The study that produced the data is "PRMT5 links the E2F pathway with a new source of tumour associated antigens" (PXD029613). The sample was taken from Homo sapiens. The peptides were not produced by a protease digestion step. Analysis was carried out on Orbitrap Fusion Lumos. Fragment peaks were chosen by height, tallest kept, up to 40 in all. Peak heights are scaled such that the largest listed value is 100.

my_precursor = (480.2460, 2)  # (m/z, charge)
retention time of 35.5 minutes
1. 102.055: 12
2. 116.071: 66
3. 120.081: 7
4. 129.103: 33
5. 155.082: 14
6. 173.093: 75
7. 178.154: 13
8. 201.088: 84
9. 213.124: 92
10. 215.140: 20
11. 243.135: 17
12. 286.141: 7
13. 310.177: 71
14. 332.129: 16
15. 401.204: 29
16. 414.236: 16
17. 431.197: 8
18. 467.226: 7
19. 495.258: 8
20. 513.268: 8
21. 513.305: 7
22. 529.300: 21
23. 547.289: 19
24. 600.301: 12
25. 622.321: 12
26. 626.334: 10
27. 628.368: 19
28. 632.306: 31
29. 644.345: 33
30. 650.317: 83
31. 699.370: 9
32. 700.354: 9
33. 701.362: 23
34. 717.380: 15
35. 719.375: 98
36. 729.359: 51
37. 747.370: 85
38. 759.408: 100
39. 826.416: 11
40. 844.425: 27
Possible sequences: {"AEMVKPSTP": 0.99}
PTMs: none | Elemental formula: C41H70N10O14S | Calculated mass: 958.4794 Da | Precursor mass error: -2.0 ppm | Matched intensity: 38% | Species: Homo sapiens | Measured neutral mass: 958.477 Da | Residues the ladder does not order: A1-E2, P6-T8
Fragment annotation: y1 +P 116.071; y4 +PST 401.204; y5 +K 529.300; y6 +V 628.368; y7 +M 759.408; b2 +AE 201.088; b3 +M 332.129; b4 +V 431.197; b8 844.425; y3-H2O 286.141; b8-H2O 826.416; a2 173.093; int(KPST) 414.236; imm. E 102.055